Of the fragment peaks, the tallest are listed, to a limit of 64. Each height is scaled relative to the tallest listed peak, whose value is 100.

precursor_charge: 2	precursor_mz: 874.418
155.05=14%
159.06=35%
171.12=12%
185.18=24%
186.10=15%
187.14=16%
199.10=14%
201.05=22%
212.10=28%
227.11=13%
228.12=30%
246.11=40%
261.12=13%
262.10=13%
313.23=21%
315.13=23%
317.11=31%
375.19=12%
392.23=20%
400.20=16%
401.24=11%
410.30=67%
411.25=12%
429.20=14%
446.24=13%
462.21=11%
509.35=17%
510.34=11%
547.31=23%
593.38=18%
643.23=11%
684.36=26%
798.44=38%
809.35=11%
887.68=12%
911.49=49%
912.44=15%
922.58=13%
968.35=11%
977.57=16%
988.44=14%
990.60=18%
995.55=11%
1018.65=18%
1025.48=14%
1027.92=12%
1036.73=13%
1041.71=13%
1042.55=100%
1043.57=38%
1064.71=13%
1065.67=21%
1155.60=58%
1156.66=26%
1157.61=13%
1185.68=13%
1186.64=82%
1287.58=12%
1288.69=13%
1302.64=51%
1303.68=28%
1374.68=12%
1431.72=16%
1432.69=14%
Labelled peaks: 185.18 y1; 313.23 y2; 400.20 y3; 547.31 y4; 684.36 y5; 798.44 y6; 911.49 y7; 1042.55 y8; 1155.60 y9; 1302.64 y10; 1431.72 y11; 246.11 b2; 317.11 b3; 446.24 b4; 593.38 b5; 1025.48 y8-NH3; 228.12 b2-H2O; 429.20 b4-NH3; 809.35 a7 or y13++; 912.44 y7 iso1; 1043.57 y8 iso1; 1156.66 y9 iso1; 1303.68 y10 iso1; 1432.69 y11 iso1
Interpretation: MNAEFIMLNHFSQR[+10.0083]
Match confidence: 99%
Alternative assignments: none
Calculated monoisotopic mass: 1746.8209 Da
Cleavages seen: 12 of 13
Protein: Zinc phosphodiesterase ELAC protein 2 (ELAC2, Q9BQ52)
Precursor neutral mass: 1746.821 Da

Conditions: The specimen is from Homo sapiens. The mass spectrometer was Orbitrap Fusion. Fragment tolerance: 0.5 m/z.